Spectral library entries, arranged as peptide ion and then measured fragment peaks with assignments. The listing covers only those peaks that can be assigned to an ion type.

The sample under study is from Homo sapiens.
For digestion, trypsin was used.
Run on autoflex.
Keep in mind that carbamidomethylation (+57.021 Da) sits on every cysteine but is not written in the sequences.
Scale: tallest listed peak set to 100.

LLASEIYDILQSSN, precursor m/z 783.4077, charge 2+
BEGIN PEAKS
203.063 (16) <y2-NH3>;
220.091 (14) <y2>;
307.130 (12) <y3>;
385.246 (18) <b4>;
435.179 (51) <y4>;
514.281 (41) <b5>;
531.239 (17) <y5-NH3>;
548.270 (49) <y5>;
599.376 (15) <a6>;
627.369 (49) <b6>;
772.426 (14) <b7-H2O>;
790.437 (37) <b7>;
905.459 (100) <b8>;
921.431 (24) <y8-H2O>;
1000.533 (17) <b9-H2O>;
1018.542 (76) <b9>;
1131.637 (20) <b10>
END PEAKS
Probability: 99%